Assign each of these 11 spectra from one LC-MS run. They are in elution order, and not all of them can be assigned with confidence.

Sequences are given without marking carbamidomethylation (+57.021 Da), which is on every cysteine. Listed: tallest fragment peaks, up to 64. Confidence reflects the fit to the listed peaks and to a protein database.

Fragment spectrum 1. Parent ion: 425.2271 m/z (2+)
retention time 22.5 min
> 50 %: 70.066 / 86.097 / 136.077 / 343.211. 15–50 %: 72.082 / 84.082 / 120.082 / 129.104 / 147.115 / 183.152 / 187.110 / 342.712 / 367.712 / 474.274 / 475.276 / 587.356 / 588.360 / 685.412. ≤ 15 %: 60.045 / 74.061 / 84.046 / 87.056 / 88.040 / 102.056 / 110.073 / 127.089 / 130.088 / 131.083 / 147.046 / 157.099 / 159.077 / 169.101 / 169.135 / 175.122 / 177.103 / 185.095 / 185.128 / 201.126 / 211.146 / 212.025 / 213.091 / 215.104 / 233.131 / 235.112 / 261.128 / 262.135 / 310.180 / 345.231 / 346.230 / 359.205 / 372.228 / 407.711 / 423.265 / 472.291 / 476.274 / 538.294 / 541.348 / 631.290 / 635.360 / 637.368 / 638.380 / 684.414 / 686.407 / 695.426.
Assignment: DPVDIYK
Conf.: good, 90%
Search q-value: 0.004
Measured neutral mass: 848.440 Da
Ions assigned:
70.066  immonium P
72.082  immonium V
84.082  immonium K-NH3
86.097  immonium L/I
88.040  a(1)
129.104  y(1)-H2O
130.088  y(1)-NH3
136.077  immonium Y
147.115  y(1)
185.095  a(2)
187.110  internal VD-CO
213.091  b(2)
215.104  internal VD
310.180  y(2)
367.712  y(6) 2+
423.265  y(3)
538.294  y(4)
637.368  y(5)

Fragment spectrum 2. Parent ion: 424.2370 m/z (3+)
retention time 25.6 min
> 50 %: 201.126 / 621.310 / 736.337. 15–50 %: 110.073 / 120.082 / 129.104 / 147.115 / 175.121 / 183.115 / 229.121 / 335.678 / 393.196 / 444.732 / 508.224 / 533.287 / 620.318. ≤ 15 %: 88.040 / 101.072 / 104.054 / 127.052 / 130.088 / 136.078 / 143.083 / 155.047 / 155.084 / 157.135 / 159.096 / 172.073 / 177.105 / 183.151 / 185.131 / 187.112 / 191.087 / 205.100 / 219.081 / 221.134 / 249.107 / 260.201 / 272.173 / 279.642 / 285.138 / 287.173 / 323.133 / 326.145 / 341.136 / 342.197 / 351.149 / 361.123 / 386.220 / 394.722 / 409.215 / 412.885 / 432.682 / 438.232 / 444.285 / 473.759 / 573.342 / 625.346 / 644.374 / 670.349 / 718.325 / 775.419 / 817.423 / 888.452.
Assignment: NPLASHDYILK
Conf.: good, 90%
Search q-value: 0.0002
Measured neutral mass: 1269.689 Da
Ions assigned:
88.040  immonium D
110.073  immonium H
129.104  y(1)-H2O
130.088  y(1)-NH3
136.078  immonium Y
147.115  y(1)
260.201  y(2)
386.220  y(10) 3+
394.722  y(6) 2+
438.232  y(7) 2+
473.759  y(8) 2+
620.318  b(6)
718.325  b(7)-NH3

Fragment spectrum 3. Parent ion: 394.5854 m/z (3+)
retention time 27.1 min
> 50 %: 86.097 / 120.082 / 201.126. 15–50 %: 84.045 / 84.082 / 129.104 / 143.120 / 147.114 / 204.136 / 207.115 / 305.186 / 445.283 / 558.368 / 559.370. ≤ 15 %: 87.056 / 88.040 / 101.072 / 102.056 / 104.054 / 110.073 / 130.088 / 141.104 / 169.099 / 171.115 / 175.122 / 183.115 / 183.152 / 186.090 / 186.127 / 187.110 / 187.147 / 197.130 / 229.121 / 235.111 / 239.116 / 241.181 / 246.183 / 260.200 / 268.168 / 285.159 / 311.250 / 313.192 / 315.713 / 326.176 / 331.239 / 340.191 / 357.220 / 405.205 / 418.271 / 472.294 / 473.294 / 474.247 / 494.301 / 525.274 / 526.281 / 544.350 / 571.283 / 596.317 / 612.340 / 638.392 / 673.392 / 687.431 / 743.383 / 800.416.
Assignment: GLKPLEVNAIK
Conf.: firm, 98%
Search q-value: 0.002
Measured neutral mass: 1180.734 Da
Ions assigned:
84.045  immonium E-H2O
84.082  immonium K-NH3
86.097  immonium L/I
87.056  immonium N
102.056  immonium E
129.104  y(1)-H2O
130.088  y(1)-NH3
141.104  b(3)-H2O 2+
143.120  a(2)
147.114  y(1)
171.115  b(2)
260.200  y(2)
285.159  internal VNA
331.239  y(3)
340.191  internal PLE
445.283  y(4)
544.350  y(5)
638.392  b(6)
673.392  y(6)

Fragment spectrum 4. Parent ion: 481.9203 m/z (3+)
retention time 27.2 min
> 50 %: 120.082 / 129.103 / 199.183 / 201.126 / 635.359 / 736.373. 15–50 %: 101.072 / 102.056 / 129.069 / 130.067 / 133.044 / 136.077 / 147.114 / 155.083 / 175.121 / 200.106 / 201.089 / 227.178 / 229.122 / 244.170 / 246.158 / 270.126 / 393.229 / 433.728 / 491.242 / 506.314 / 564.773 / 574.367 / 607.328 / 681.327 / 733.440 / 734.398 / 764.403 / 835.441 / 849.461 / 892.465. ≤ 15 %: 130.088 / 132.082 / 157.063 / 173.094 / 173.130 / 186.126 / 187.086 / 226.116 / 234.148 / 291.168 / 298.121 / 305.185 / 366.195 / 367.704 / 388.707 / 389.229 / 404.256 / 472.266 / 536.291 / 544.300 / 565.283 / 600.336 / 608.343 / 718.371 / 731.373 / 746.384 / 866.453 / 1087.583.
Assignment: not identified
Measured neutral mass: 1442.739 Da

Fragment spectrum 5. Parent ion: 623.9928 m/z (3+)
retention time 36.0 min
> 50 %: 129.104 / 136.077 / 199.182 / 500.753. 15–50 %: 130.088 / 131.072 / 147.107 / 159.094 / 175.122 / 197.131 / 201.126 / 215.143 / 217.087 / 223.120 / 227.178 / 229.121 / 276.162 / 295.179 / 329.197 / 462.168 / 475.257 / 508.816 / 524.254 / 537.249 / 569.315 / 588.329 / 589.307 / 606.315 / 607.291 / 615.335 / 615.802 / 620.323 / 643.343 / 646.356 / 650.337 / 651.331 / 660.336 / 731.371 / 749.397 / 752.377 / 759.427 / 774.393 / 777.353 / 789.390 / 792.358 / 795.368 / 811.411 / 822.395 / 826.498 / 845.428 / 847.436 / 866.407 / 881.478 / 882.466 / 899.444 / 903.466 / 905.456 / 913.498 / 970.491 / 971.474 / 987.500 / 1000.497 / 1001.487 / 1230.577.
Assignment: LITNSEEIAFYN[+0.9840]GNKR
Conf.: fair, 75%
Alternatives: LITNSEEIAFYNGN[+0.9840]KR [speculative, 10%]; anything else [speculative, 15%]
Localization is not certain.
Measured neutral mass: 1868.957 Da
Ions assigned (top candidate):
136.077  immonium Y
175.122  y(1)
199.182  a(2)
227.178  b(2)
589.307  y(5)
752.377  y(6)
822.395  y(14) 2+
882.466  b(8)-H2O
899.444  y(7)
970.491  y(8)

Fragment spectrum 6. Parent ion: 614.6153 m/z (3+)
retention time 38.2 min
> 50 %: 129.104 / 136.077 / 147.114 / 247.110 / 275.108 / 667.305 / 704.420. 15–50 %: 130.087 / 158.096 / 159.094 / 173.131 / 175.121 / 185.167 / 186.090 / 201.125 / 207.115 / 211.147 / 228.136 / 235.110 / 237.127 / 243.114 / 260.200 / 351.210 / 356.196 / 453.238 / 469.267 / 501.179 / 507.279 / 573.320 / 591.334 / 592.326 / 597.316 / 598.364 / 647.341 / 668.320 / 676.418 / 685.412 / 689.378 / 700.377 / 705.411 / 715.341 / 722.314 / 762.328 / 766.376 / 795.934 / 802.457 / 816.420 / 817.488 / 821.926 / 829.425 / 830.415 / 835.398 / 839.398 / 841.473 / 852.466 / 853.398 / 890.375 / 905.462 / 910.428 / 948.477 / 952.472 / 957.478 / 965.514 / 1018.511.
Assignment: DMGHSAYQVSVCAFNR
Conf.: good, 90%
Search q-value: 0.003
Measured neutral mass: 1840.824 Da
Ions assigned:
136.077  immonium Y
158.096  y(1)-NH3
175.121  y(1)
507.279  y(4)
667.305  y(5)
766.376  y(6)
835.398  y(7)-H2O
853.398  y(7)
952.472  y(8)

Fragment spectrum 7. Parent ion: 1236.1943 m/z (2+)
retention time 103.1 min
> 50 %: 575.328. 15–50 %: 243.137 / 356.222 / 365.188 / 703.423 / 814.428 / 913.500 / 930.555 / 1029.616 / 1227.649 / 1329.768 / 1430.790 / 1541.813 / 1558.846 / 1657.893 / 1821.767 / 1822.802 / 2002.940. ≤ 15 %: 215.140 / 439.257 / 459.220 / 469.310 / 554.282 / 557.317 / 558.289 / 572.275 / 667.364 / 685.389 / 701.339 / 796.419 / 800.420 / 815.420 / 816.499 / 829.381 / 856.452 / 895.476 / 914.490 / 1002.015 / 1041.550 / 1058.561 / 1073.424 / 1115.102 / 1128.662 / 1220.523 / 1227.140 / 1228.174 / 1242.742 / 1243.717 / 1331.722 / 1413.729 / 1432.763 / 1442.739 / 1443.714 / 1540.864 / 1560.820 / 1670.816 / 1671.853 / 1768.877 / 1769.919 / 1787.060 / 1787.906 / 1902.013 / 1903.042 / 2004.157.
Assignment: LEAATKALGGEGWEKLSLVPSSAR with an M+1 precursor
Conf.: speculative, 30%
Alternatives: anything else [fair, 70%]
Measured neutral mass: 2470.374 Da (M+1 peak)
Ions assigned:
215.140  a(2)
243.137  b(2)
685.389  b(7)
895.476  b(10)-NH3
1041.550  b(11)
1227.140  precursor-NH3 2+
1227.649  precursor-NH3 2+ isotope
1413.729  b(14)
1541.813  b(15)
1558.846  y(14)

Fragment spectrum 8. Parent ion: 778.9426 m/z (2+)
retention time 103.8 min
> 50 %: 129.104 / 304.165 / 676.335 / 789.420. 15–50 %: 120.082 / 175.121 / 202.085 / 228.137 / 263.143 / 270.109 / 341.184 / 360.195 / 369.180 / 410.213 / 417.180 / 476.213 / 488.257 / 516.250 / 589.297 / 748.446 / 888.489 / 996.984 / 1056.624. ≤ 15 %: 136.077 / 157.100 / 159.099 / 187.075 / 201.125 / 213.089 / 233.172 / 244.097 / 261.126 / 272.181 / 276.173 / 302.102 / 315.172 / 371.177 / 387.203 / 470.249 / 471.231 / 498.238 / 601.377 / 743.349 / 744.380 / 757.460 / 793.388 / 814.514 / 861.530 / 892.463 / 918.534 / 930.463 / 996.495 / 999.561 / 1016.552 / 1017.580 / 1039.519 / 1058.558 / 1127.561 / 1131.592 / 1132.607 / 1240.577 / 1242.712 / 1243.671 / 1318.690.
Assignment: SNLWGGQGLLGVSIR
Conf.: tentative, 55%
Alternatives: anything else [tentative, 45%]
Measured neutral mass: 1555.871 Da
Ions assigned:
175.121  y(1)
202.085  b(2)
315.172  b(3)
743.349  b(7)
814.514  y(8)
1056.624  y(11)
1242.712  y(12)

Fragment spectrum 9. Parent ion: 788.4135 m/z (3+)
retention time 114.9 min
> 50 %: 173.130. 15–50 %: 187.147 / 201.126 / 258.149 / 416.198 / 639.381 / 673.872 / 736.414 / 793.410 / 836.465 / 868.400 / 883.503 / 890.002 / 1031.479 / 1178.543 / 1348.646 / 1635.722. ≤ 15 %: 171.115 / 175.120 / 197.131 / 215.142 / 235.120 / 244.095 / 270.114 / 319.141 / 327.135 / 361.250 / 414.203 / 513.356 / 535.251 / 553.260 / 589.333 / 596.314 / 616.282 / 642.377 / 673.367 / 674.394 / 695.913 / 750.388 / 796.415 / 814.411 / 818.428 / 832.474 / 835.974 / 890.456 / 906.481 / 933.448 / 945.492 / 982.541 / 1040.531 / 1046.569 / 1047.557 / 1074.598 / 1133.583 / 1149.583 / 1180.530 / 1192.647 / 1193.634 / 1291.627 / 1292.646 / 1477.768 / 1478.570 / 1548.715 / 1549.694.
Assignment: no reliable match
Measured neutral mass: 2362.219 Da

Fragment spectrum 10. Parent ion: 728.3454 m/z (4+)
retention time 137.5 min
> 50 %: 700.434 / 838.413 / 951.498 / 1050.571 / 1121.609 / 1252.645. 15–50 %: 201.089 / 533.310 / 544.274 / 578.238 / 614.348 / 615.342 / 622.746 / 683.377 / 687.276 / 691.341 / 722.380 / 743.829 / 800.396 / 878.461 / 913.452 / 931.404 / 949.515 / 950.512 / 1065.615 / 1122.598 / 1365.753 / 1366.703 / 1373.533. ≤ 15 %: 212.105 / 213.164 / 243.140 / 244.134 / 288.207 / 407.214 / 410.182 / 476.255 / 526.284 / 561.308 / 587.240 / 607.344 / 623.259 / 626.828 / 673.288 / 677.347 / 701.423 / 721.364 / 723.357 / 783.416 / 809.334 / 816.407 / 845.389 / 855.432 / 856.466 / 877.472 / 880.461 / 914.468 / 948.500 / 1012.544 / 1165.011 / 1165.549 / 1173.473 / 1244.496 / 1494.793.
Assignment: TAAGSGHPTSCCSAAEIMAVLFFHTMR
Conf.: good, 90%
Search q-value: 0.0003
Measured neutral mass: 2909.352 Da
Ions assigned:
244.134  b(3)
407.214  y(3)
476.255  y(7) 2+
544.274  y(4)
561.308  y(9) 2+
626.828  y(10) 2+
683.377  y(11) 2+
691.341  y(5)
783.416  y(13) 2+
838.413  y(6)
951.498  y(7)
1050.571  y(8)
1121.609  y(9)
1252.645  y(10)
1365.753  y(11)
1494.793  y(12)

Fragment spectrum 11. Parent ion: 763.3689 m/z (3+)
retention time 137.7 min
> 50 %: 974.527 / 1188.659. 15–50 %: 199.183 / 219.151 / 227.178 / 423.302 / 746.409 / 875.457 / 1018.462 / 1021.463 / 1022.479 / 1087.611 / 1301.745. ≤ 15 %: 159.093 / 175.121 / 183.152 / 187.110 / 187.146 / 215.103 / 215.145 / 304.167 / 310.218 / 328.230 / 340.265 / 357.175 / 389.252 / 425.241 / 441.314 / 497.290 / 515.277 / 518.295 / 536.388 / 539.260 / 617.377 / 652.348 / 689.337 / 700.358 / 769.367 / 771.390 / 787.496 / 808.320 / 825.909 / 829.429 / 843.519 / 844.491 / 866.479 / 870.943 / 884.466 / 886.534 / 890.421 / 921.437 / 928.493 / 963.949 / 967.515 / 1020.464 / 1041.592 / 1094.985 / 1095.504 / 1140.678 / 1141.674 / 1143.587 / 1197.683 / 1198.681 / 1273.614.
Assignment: VFDFELSSQDMTTLLSYNR with a sodium ion in place of a proton (+21.982 Da); the site is not settled
Conf.: tentative, 40%
Alternatives: anything else [tentative, 60%]
Measured neutral mass: 2287.085 Da
Ions assigned:
175.121  y(1)
219.151  a(2)
539.260  y(4)
652.348  y(5)
866.479  y(7)
890.421  y(15) 2+
963.949  y(16) 2+
967.515  y(8)
1021.463  y(17) 2+
1094.985  y(18) 2+

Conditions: The sample is from Homo sapiens. The protease used was trypsin. Spectra were recorded on Q Exactive using HCD fragmentation.